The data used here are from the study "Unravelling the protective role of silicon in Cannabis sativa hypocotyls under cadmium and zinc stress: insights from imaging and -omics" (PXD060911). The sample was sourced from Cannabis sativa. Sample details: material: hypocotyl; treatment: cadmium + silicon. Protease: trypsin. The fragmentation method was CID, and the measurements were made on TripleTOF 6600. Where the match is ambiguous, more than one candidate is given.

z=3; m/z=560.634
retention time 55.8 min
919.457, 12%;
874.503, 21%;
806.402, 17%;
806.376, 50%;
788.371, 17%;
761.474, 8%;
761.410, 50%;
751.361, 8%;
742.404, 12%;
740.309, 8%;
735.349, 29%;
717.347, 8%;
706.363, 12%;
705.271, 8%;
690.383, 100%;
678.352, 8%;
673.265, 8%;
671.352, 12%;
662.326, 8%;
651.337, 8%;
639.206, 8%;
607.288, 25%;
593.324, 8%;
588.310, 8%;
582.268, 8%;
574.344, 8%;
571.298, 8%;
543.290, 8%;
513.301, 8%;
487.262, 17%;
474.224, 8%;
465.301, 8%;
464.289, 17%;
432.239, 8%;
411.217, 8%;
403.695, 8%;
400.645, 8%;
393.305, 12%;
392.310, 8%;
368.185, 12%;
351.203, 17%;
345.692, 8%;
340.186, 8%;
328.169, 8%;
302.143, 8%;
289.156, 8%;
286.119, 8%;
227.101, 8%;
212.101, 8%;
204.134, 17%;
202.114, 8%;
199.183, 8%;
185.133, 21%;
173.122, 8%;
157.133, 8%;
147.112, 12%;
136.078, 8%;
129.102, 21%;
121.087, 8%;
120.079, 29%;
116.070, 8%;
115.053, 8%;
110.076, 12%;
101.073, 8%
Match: FAM[Oxidation]LGAAGAIAPEIFGK, confident
Modified residues: oxidation on M3; Theoretical neutral mass: 1678.8753 Da; Share of listed intensity explained: 54%; Cleavages seen: 10 of 16; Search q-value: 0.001; Protein match: Chlorophyll a-b binding protein, chloroplastic (LOC115720381, A0AB40E8I5); Residues: 110-126; Neutral mass: 1678.880 Da; Residues whose order the peaks leave open: F1-A6, A7-G8
Fragment ions:
120.079 F immonium
129.102 y1-H2O
147.112 y1
204.134 y2
227.101 PE internal
340.186 PEI internal
345.692 y6++
351.203 y3
464.289 y4
543.290 b6-CH4SO
593.324 y5
607.288 b6
671.352 b8-CH4SO
690.383 y6
717.347 b8-H2O
735.349 b8
761.410 y7
788.371 b9-H2O
806.376 b9
874.503 y8
919.457 b10